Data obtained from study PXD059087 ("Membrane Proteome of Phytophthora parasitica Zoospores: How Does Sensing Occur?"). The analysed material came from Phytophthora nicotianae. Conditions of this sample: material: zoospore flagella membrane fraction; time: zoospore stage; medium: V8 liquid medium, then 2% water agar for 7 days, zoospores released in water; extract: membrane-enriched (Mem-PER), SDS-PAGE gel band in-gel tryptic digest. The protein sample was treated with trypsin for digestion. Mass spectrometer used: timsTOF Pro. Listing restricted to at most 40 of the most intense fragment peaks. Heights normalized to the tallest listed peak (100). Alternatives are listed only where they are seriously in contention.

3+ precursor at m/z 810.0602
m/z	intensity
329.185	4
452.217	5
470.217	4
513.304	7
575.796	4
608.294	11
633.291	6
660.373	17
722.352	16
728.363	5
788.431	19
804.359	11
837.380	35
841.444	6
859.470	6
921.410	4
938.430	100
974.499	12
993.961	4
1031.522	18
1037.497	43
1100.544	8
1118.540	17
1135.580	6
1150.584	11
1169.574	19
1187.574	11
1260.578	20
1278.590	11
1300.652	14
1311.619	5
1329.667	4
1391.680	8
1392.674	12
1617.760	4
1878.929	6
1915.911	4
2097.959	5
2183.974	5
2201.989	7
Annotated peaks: 452.217 -> y4, 722.352 -> y7, 837.380 -> y8, 938.430 -> y9, 1037.497 -> y10, 1150.584 -> y11, 575.796 -> y11++, 993.961 -> y19++, 2201.989 -> y22, 513.304 -> b6, 660.373 -> b7, 788.431 -> b8, 859.470 -> b9, 974.499 -> b10, 1031.522 -> b11, 1118.540 -> b12, 1278.590 -> b13, 1391.680 -> b14, 921.410 -> y9-NH3, 2183.974 -> y22-H2O, 1100.544 -> b12-H2O, 1260.578 -> b13-H2O, 329.185 -> int. LSGA, 1392.674 -> b14 isotope
Top candidate: LLSGAAFQADGSC[Carbamidomethyl]LVTDNGVSSMK
Reliability: confident, 99%
Cleavages seen: 15 of 23 | Measured neutral mass: 2427.159 Da | Order not fixed by the main ion series: S3-A5, N18-V20, S21-K24